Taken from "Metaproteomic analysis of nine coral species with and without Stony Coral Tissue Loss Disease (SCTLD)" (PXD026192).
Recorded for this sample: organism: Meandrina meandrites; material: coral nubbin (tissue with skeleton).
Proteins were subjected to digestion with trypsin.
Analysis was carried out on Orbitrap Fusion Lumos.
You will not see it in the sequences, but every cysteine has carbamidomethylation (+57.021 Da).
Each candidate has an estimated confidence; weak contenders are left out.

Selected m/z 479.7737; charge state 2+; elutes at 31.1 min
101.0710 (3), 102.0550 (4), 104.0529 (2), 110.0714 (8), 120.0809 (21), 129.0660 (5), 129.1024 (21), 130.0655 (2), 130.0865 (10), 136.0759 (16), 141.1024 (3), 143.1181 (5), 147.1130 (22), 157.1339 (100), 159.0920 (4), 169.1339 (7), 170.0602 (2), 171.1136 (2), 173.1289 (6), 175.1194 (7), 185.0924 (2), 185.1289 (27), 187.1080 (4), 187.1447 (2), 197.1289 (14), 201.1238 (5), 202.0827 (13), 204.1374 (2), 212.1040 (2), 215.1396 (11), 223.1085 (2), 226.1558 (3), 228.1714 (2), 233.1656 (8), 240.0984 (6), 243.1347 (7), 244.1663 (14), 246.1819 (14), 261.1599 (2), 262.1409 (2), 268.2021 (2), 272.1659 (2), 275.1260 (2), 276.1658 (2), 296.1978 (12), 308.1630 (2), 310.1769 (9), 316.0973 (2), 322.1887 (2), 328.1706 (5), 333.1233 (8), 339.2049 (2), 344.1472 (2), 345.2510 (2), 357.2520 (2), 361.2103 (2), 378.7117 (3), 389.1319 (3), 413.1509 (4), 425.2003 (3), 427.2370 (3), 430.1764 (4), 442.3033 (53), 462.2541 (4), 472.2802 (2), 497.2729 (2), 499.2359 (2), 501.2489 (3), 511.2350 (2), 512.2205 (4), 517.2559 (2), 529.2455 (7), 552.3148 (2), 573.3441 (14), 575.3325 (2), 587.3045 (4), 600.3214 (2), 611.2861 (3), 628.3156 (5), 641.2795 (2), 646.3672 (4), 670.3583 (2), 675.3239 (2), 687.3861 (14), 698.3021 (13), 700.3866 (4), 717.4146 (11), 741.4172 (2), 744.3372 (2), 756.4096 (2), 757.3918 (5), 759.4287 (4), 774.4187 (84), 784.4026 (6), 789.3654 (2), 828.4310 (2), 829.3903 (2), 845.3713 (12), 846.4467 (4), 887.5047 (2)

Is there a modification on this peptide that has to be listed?
No reportable modification.

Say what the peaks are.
{"y1": 147.1130, "y2": 246.1819, "y3": 345.2510, "y4": 442.3033, "y5": 573.3441, "y6": 687.3861, "y7": 774.4187, "y8": 887.5047, "b2": 185.1289, "y1-H2O": 129.1024, "y1-NH3": 130.0865, "y2-H2O": 228.1714, "y6-NH3": 670.3583, "y7-H2O": 756.4096, "y7-NH3": 757.3918, "y7-H2O++": 378.7117, "b5-H2O": 499.2359, "a2": 157.1339, "a3": 244.1663, "int(PV-CO)": 169.1339, "int(LS-CO)": 173.1289, "int(PV)": 197.1289, "int(LS)": 201.1238, "int(SN)": 202.0827, "int(PVV)": 296.1978, "int(MPV)": 328.1706, "int(SNM)": 333.1233, "int(MPVV)": 427.2370, "int(SNMP)": 430.1764, "immonium M": 104.0529}

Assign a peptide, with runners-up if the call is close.
ALSNMPVVK
P(correct): 99%